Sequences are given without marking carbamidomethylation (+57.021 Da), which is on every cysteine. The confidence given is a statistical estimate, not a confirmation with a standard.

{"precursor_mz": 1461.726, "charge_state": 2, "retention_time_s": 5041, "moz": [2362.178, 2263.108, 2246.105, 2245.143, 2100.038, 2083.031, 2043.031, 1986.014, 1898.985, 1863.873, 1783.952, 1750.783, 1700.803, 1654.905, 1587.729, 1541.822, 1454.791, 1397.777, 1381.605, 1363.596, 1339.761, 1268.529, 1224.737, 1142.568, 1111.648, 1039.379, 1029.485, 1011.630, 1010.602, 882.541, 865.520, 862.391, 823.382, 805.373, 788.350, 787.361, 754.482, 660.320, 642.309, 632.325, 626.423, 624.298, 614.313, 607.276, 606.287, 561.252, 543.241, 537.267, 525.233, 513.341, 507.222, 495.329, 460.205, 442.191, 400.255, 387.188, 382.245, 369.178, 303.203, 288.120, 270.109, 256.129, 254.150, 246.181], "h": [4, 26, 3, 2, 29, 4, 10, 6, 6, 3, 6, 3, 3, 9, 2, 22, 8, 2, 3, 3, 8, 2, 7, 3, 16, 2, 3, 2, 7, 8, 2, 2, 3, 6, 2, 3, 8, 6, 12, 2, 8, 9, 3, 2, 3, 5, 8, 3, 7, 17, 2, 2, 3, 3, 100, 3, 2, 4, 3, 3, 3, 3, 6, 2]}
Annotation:
y2: 246.181
int. PGV: 254.150
b3-H2O: 256.129
int. GET-H2O: 270.109
int. GET: 288.120
y3: 303.203
y4-H2O: 382.245
int. VGET: 387.188
y4: 400.255
b5-H2O: 442.191
b5: 460.205
y5: 513.341
b6-H2O: 543.241
b6: 561.252
y6: 626.423
a7: 632.325
b7-H2O: 642.309
b7: 660.320
y7: 754.482
b8-H2O: 805.373
b8: 823.382
b9-H2O: 862.391
y8-NH3: 865.520
y8: 882.541
y9: 1010.602
y10: 1111.648
y11: 1224.737
b13: 1268.529
y12: 1339.761
b14-H2O: 1363.596
b14: 1381.605
y13: 1454.791
y14: 1541.822
y15: 1654.905
y16: 1783.952
y17: 1898.985
y18: 1986.014
y19: 2043.031
y20-NH3: 2083.031
y20: 2100.038
y21-NH3: 2246.105
y21: 2263.108
y22: 2362.178
Sequence: SSVGETVYGGSDELSDDITQQQLLPGVK 99%
Modified residues: none
Elemental formula: C124H200N32O49
Calculated mass: 2921.4142 Da
Explained intensity: 86%
Backbone bonds with an ion: 22 of 27
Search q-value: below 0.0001
Species: Homo sapiens
Precursor neutral mass: 2921.437 Da

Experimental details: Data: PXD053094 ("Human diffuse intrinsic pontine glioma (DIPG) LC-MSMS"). Biological source: Homo sapiens. Whole-cell lysates of DIPG cells immunoprecipitated with anti-Flag affinity gel, eluates run on SDS-PAGE, Coomassie-stained bands excised, in-gel digested and analysed by LC-MS/MS on a Q Exactive HF; database search against human UniProt at 1% FDR. Conditions of this sample: material: anti-Flag immunoprecipitate from whole-cell lysate; extract: Flag affinity pull-down, SDS-PAGE gel bands. Peptides were generated by digestion with trypsin. Acquisition details: instrument Q Exactive HF, fragmentation HCD.